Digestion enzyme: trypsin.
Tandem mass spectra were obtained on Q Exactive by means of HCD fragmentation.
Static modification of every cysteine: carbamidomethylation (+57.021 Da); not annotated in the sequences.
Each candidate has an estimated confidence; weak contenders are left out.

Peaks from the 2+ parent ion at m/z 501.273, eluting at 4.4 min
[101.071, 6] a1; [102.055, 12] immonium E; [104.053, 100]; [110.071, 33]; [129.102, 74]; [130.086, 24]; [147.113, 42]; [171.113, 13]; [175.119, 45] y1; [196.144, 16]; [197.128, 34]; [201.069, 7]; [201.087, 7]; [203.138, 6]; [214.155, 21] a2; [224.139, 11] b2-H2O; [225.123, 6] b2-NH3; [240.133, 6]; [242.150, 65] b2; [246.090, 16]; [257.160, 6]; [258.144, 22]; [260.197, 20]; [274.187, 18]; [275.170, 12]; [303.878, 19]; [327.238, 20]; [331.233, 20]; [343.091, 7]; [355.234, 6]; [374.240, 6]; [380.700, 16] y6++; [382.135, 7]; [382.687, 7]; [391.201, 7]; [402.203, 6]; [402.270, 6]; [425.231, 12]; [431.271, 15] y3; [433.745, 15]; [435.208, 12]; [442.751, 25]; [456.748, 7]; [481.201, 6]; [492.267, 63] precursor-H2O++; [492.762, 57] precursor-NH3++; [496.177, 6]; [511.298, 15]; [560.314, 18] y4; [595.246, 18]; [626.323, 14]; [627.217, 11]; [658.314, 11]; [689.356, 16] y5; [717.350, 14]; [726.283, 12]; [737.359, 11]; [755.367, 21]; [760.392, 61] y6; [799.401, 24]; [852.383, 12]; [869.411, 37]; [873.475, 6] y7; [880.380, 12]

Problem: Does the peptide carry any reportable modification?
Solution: No modifications to list.

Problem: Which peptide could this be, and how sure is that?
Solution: QLAEEQKR
Assignment confidence: 0.99
Alternatives: n/a
Further peaks fit a co-eluting peptide: MNEDHVQK (2+, m/z 500.73): y1 147.113; b2 246.090; y2 275.170; y3 374.240; y4 511.298; y5 626.323; b5 627.217; b6 726.283; y6 755.367; y7 869.411